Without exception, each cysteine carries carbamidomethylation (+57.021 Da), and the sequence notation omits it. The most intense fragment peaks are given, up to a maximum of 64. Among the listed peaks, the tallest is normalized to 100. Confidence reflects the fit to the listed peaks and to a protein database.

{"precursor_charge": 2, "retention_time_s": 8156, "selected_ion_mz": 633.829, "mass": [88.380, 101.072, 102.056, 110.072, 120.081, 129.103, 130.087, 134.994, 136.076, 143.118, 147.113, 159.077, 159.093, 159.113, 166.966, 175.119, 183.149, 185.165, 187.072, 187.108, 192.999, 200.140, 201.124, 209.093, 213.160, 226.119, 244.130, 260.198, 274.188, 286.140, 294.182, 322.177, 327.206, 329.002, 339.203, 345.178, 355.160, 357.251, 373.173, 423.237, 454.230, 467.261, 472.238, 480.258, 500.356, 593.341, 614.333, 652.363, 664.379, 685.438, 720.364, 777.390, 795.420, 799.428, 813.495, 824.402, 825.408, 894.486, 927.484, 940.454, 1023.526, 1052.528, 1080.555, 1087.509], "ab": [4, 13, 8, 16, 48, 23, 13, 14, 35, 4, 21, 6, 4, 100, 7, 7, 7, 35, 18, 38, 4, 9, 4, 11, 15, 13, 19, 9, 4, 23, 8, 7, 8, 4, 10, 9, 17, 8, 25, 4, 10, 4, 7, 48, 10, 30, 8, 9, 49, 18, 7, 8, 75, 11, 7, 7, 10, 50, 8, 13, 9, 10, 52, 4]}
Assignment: SVGEVMAIGRTF
Assignment confidence: confident
Formula: C55H91N15O17S
Monoisotopic mass: 1265.6438 Da
Backbone bonds with an ion: 8 of 11
From protein: Carbamoyl-phosphate synthase [ammonia], mitochondrial (Cps1, Q8C196)
Species: Mus musculus
Measured neutral mass: 1265.643 Da
Order not shown by the fragments: S1-V2, R10-F12
Identified fragments: 102.056 immonium E, 120.081 immonium F, 159.077 int. GE-CO, 159.113 a2+, 187.072 int. GE, 187.108 b2+, 226.119 b3-H2O+, 244.130 b3+, 286.140 int. VGE, 345.178 a4+, 355.160 b4-H2O+, 373.173 b4+, 423.237 y3+, 454.230 b5-H2O+, 472.238 b5+, 480.258 y4+, 593.341 y5+, 664.379 y6+, 795.420 y7+, 894.486 y8+, 1023.526 y9+, 1080.555 y10+

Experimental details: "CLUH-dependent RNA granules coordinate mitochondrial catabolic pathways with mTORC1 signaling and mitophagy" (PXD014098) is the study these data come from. The sample is from Mus musculus. Recorded for this sample: material: primary hepatocytes; genotype: liver-specific Cluh knockout. Peptides were generated by digestion with trypsin. Which instrument and fragmentation? Q Exactive and HCD.